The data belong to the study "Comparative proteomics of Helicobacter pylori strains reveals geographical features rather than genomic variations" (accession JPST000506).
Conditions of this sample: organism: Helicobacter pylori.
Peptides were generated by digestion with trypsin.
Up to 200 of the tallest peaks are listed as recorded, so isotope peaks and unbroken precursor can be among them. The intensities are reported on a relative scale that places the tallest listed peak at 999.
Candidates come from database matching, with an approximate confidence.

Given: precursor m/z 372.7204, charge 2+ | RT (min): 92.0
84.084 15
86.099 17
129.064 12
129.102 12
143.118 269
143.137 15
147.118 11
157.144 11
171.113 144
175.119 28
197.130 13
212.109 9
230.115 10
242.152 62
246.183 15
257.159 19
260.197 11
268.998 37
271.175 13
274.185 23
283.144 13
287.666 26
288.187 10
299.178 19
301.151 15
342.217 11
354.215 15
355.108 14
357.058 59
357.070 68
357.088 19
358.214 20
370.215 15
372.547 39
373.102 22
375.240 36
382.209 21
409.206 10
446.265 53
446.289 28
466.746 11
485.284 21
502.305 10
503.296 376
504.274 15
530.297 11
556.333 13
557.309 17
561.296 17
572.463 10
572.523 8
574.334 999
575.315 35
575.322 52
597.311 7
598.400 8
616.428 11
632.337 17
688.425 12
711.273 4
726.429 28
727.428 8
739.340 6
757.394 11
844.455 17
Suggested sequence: GIAGATVR
Estimated confidence: near certain
Calculated monoisotopic mass: 743.4290 Da
Explained intensity: 74%
Cleavages seen: 6 of 7
Species: Helicobacter pylori
Observed mass: 743.426 Da
Stretches of unproven order: G1-I2
Peak identities:
ion	m/z
y1	175.119
y2	274.185
y3	375.240
y4	446.265
y5	503.296
y6	574.334
y6++	287.666
b2	171.113
b3	242.152
b4	299.178
b5	370.215
y2-NH3	257.159
y3-NH3	358.214
y5-H2O	485.284
y6-H2O	556.333
y6-NH3	557.309
a2	143.118
a4	271.175
a5	342.217
int(GAT)	230.115
int(AGAT)	301.151
imm. L/I	86.099